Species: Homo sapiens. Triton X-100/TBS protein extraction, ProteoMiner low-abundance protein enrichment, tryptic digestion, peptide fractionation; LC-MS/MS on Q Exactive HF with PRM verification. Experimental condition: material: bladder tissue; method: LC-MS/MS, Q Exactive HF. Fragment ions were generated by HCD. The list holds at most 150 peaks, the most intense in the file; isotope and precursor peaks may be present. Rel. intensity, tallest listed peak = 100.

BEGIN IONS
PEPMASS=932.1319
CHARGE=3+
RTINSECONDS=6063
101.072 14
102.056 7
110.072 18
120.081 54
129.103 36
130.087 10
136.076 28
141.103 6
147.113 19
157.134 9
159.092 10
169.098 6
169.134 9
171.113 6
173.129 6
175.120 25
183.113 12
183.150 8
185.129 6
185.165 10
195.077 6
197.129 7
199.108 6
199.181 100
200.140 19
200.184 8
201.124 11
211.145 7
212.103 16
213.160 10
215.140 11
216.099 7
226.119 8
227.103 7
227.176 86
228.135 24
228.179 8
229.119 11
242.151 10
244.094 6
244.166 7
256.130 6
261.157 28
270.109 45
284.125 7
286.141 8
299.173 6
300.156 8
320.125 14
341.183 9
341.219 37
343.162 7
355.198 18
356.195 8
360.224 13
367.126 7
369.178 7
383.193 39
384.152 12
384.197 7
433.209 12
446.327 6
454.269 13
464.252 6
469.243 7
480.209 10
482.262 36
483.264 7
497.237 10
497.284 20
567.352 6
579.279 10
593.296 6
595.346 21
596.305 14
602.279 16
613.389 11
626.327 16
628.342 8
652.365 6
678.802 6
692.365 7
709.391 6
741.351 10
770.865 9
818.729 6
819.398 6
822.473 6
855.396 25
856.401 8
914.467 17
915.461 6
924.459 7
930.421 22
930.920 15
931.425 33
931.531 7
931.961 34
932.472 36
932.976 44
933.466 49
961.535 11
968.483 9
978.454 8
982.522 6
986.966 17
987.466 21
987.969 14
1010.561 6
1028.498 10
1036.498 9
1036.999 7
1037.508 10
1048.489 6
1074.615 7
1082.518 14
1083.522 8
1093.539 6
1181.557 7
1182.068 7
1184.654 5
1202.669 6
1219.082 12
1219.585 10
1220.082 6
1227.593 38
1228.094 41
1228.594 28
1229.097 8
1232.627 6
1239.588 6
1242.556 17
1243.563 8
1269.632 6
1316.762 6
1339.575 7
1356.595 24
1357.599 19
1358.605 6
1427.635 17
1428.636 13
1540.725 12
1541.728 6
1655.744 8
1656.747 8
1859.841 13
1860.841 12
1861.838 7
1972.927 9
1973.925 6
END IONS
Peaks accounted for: [(147.113, "y1"), (261.157, "y2"), (360.224, "y3"), (497.284, "y4"), (626.327, "y5"), (741.351, "y6"), (855.396, "y7"), (968.483, "y8"), (1082.518, "y9"), (1242.556, "y10"), (1356.595, "y11"), (678.802, "y11²⁺"), (1427.635, "y12"), (1540.725, "y13"), (770.865, "y13²⁺"), (1655.744, "y14"), (1859.841, "y16"), (930.421, "y16²⁺"), (1972.927, "y17"), (986.966, "y17²⁺"), (1036.498, "y18²⁺"), (1227.593, "y22²⁺"), (818.729, "y22³⁺"), (227.176, "b2"), (341.219, "b3"), (822.473, "b8"), (129.103, "y1-H2O"), (130.087, "y1-NH3"), (1339.575, "y11-NH3"), (978.454, "y17-NH3²⁺"), (1219.082, "y22-NH3²⁺"), (593.296, "b6-NH3"), (199.181, "a2"), (157.134, "internal-LA-CO"), (171.113, "internal-LG"), (185.129, "internal-LA"), (185.165, "internal-LV-CO"), (200.140, "internal-LN-CO"), (201.124, "internal-DL-CO"), (212.103, "internal-NP"), (213.160, "internal-LV"), (228.135, "internal-LN"), (229.119, "internal-DL"), (270.109, "internal-PGD"), (286.141, "internal-GDL"), (299.173, "internal-LAN"), (300.156, "internal-DLA"), (320.125, "internal-GFD"), (343.162, "internal-LND"), (383.193, "internal-PGDL"), (384.152, "internal-NPGD"), (433.209, "internal-LGFD"), (482.262, "internal-PGDLV"), (595.346, "internal-PGDLVL"), (102.056, "Imm-E"), (110.072, "Imm-H"), (120.081, "Imm-F"), (200.184, "a2 iso1"), (228.179, "b2 iso1"), (384.197, "internal-PGDL iso1"), (483.264, "internal-PGDLV iso1"), (856.401, "y7 iso1"), (930.920, "y16²⁺ iso1"), (931.425, "y16²⁺ iso2"), (987.466, "y17²⁺ iso1"), (987.969, "y17²⁺ iso2"), (1036.999, "y18²⁺ iso1"), (1037.508, "y18²⁺ iso2"), (1083.522, "y9 iso1"), (1219.585, "y22-NH3²⁺ iso1"), (1220.082, "y22-NH3²⁺ iso2"), (1228.094, "y22²⁺ iso1"), (1228.594, "y22²⁺ iso2"), (1229.097, "y22²⁺ iso3"), (1243.563, "y10 iso1"), (1357.599, "y11 iso1"), (1358.605, "y11 iso2"), (1428.636, "y12 iso1"), (1541.728, "y13 iso1"), (1656.747, "y14 iso1"), (1860.841, "y16 iso1"), (1861.838, "y16 iso2"), (1973.925, "y17 iso1")]
Candidates: {"LLNPGDLVLGFDLANC(+57.02)NLNDEHVNK": "99%"}
Modified residues: carbamidomethylation on C16
Error: -0.6 ppm
Bonds covered: 19 of 24
Species: Homo sapiens
Measured neutral mass: 2793.374 Da
Order not shown by the fragments: P4-L7, G10-F11